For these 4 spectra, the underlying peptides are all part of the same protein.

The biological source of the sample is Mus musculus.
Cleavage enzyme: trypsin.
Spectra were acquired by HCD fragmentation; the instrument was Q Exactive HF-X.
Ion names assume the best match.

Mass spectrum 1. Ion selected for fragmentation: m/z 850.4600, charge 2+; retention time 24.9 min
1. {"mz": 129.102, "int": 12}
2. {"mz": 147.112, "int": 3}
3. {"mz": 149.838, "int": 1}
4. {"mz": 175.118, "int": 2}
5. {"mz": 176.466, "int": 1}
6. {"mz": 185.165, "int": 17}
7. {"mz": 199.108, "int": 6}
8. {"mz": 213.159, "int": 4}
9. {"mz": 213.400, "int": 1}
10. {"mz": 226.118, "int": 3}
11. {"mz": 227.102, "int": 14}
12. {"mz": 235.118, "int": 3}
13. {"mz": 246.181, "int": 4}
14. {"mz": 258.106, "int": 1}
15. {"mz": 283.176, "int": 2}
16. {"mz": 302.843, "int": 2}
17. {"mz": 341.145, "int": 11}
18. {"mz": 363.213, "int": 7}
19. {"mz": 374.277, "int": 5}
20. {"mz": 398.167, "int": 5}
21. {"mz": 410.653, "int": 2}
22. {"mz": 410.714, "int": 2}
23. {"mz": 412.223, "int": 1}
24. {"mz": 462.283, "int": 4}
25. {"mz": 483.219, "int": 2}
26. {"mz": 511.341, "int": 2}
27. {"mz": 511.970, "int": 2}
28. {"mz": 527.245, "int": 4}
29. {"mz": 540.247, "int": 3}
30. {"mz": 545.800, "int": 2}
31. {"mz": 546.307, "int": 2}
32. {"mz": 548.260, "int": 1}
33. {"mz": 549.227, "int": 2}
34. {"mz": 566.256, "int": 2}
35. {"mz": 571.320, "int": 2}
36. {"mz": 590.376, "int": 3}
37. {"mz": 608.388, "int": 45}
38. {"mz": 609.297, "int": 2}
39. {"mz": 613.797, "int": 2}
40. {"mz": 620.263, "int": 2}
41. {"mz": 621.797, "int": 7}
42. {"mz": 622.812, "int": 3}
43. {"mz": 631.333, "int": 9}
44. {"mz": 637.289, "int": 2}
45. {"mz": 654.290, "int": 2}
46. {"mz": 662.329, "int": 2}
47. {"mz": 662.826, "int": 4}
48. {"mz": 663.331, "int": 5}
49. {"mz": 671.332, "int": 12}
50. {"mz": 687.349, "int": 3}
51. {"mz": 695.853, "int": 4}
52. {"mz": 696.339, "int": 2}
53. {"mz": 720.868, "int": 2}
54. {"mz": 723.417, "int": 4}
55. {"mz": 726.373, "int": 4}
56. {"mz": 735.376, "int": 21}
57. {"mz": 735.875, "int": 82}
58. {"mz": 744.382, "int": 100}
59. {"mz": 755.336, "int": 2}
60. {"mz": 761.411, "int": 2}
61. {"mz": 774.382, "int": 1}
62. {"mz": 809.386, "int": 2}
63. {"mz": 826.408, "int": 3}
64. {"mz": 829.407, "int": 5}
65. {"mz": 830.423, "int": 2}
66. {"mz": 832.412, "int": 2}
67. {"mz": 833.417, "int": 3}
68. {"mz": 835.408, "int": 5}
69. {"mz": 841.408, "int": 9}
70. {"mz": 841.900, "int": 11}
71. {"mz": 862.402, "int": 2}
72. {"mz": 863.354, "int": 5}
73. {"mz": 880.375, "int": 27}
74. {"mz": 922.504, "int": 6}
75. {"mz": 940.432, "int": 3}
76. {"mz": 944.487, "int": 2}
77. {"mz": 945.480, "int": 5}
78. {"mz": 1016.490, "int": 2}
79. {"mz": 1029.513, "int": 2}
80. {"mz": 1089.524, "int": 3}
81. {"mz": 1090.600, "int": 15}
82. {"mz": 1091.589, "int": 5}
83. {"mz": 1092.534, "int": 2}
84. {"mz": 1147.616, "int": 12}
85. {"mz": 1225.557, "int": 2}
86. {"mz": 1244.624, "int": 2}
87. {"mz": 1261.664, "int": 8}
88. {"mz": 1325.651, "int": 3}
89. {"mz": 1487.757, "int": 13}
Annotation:
129.102	y1-H2O
147.112	y1
185.165	a2
199.108	int. PE-CO
213.159	b2
226.118	int. GPA
227.102	int. PE
235.118	int. PH
246.181	y2
341.145	int. PEN
363.213	int. PHK
374.277	y3
398.167	int. PENG
462.283	int. PHKV
483.219	int. PAAQD
511.341	y4
545.800	y10++
546.307	y10++ isotope
566.256	int. PENGPA
608.388	y5
622.812	y12-NH3++
631.333	y12++
687.349	y13-NH3++
695.853	y13++
723.417	y6
735.376	y14-H2O++
735.875	y14-NH3++
744.382	y14++
832.412	b9-NH3
922.504	y8
1090.600	y10
1092.534	b11
1147.616	y11
1244.624	y12-NH3
1261.664	y12
1487.757	y14
Suggested sequence: VIPENGPAAQDPHKVK, very high, 99%

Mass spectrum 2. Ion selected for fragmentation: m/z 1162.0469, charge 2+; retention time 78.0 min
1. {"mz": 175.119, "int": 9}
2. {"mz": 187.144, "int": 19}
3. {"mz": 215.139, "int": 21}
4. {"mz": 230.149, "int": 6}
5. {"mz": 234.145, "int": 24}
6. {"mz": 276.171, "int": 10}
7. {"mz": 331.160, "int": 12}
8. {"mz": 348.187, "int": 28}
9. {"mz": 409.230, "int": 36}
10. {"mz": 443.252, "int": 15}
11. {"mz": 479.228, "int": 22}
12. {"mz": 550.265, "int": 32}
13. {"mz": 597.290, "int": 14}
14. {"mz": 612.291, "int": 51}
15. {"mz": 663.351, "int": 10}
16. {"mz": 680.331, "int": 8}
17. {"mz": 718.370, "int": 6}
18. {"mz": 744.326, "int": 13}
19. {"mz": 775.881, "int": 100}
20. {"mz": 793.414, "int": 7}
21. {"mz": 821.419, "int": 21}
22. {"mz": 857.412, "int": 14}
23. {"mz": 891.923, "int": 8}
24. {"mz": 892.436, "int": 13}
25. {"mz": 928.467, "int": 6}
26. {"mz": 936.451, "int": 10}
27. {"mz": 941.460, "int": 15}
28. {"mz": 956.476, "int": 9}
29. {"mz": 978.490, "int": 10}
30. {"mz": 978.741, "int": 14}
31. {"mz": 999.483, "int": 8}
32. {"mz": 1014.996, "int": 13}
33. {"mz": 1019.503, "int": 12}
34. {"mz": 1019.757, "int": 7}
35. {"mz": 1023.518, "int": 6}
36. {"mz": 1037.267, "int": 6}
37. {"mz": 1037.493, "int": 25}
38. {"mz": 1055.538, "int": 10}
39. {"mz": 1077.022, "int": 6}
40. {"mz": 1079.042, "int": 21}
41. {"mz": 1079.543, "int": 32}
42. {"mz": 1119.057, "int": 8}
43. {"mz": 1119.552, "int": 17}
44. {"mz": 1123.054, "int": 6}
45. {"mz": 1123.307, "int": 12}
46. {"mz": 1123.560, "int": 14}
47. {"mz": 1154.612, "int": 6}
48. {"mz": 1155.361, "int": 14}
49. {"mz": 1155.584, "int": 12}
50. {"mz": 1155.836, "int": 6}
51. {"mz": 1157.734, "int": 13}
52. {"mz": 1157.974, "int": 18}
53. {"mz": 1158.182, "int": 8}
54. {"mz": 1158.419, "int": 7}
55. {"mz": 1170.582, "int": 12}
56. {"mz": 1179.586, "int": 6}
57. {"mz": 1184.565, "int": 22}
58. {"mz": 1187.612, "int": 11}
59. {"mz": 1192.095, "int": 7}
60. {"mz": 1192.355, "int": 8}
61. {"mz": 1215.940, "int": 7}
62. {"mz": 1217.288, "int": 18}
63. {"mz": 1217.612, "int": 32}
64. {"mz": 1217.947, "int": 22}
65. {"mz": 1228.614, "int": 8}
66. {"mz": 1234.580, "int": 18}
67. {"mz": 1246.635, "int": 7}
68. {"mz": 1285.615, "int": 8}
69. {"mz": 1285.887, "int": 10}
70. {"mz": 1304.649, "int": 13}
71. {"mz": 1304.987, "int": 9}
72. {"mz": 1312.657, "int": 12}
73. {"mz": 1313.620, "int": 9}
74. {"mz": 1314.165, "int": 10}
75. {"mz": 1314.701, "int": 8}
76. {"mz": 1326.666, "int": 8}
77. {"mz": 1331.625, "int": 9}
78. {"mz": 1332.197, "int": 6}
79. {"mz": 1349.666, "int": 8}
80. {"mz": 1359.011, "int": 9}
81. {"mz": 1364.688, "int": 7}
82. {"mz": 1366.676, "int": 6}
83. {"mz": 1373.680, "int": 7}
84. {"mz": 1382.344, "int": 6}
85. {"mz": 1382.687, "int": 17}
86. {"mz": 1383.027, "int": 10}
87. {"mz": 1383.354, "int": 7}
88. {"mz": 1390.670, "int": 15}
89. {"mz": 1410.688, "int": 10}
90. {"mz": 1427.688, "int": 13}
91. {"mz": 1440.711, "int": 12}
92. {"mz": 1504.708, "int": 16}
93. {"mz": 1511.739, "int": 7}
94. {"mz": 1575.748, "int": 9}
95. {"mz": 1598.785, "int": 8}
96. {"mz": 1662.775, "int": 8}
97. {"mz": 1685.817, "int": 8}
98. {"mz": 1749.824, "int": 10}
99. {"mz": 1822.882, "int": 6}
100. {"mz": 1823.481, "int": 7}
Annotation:
175.119	y1
187.144	a2
215.139	b2
409.230	y3
443.252	b4
597.290	y5
680.331	y6-CH4SO
744.326	y6
793.414	y7-CH4SO
857.412	y7
956.476	y8
1119.552	y9
1170.582	y10-CH4SO
1234.580	y10
1326.666	y12-CH4SO
1390.670	y12
1440.711	y13-CH4SO
1504.708	y13
1511.739	y14-CH4SO
1575.748	y14
1598.785	y15-CH4SO
1662.775	y15
1685.817	y16-CH4SO
1749.824	y16
Suggested sequence: TIIDMSSANGVDYVIM(ox)GMPHR, high, 90% or TIIDMSSANGVDYVIMGM(ox)PHR, very low, 5%
Positional isomers that this scan does not fully resolve.

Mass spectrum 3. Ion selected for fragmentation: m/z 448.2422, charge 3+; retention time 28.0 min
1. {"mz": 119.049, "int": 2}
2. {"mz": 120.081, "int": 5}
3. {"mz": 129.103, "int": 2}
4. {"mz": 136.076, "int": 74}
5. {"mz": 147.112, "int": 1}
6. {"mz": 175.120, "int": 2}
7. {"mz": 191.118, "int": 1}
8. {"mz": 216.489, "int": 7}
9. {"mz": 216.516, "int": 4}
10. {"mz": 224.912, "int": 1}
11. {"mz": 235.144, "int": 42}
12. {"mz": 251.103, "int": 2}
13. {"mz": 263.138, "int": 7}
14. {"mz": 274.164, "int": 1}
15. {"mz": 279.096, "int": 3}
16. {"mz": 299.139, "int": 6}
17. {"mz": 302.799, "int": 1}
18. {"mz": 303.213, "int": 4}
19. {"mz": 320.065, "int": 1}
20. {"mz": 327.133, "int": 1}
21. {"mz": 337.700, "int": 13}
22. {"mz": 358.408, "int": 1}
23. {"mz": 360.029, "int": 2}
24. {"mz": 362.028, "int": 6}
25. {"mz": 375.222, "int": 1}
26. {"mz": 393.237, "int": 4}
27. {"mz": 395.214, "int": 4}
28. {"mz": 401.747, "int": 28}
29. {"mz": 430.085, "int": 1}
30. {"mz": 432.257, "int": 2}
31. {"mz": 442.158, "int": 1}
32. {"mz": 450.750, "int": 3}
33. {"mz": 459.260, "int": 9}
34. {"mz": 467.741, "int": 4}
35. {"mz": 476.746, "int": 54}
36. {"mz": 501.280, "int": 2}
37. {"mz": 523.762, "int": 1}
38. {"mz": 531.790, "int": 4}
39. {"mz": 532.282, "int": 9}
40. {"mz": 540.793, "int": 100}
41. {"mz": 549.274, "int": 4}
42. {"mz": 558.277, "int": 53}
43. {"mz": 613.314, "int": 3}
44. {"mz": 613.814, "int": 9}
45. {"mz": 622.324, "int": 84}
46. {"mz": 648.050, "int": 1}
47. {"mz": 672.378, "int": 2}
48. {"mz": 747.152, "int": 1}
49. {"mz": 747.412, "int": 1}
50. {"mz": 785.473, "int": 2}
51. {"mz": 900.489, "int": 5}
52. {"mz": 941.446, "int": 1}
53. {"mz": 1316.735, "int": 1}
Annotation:
129.103	y1-H2O
136.076	imm. Y
147.112	y1
235.144	a2
251.103	int. YD-CO
263.138	b2
279.096	int. YD
299.139	int. YY-CO
303.213	y2
327.133	int. YY
393.237	y6-NH3++
401.747	y6++
432.257	y3
442.158	int. YYD
450.750	y7-NH3++
459.260	y7++
531.790	y8-H2O++
532.282	y8-NH3++
540.793	y8++
613.314	y9-H2O++
613.814	y9-NH3++
622.324	y9++
672.378	y5-NH3
900.489	y7-NH3
Suggested sequence: VYYDLTRERK, very high, 99%

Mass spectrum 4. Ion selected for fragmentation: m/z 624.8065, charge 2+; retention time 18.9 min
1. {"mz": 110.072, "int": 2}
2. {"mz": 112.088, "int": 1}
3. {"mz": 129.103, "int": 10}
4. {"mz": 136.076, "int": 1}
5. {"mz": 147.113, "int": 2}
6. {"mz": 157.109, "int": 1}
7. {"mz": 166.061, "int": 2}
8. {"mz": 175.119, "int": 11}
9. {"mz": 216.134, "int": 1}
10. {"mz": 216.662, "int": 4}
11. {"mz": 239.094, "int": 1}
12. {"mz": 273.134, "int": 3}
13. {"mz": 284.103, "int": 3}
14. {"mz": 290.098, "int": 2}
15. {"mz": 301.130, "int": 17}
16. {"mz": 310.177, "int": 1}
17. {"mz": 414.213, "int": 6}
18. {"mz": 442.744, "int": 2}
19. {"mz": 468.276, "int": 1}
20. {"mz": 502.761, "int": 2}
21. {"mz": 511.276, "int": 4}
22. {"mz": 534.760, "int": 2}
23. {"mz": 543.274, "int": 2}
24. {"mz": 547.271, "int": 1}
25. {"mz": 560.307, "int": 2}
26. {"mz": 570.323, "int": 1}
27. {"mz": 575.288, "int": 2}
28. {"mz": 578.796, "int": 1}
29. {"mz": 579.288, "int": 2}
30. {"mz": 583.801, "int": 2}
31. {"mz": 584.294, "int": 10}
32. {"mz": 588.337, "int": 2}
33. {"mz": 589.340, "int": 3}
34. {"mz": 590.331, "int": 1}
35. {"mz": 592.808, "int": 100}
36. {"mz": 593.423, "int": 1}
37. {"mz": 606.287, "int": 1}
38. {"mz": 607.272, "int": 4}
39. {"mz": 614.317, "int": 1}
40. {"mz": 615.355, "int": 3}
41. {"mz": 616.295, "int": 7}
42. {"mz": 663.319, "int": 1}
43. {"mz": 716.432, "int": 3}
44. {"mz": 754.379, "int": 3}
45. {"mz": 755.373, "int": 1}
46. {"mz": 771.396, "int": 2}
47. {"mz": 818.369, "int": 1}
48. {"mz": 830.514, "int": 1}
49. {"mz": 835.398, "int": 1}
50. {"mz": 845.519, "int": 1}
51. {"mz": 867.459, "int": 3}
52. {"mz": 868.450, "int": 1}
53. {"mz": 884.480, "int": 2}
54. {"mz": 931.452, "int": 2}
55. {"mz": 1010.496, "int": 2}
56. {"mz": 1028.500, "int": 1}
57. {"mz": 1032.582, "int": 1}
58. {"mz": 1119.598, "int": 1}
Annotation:
110.072	imm. H
112.088	imm. R-NH3
136.076	imm. Y
157.109	y1-H2O
175.119	y1
273.134	a2
301.130	b2
414.213	b3
468.276	y3
511.276	y8-CH4SO++
534.760	y8-NH3++
543.274	y8++
592.808	p-CH4SO++
614.317	y4-NH3
616.295	p-NH3++
771.396	y6-CH4SO
818.369	y6-NH3
835.398	y6
884.480	y7-CH4SO
931.452	y7-NH3
1010.496	b8-CH4SO
Suggested sequence: YHLGM(ox)YHRR, very high, 99%

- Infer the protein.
  2-oxoglutarate dehydrogenase complex component E1 (Ogdh, Q60597).

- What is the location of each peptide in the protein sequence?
  TIIDMSSANGVDYVIMGMPHR (292-312), YHLGMYHRR (349-357), VIPENGPAAQDPHKVK (884-899), VYYDLTRERK (908-917).

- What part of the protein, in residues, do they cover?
  56 of 1023 residues, which is 5%.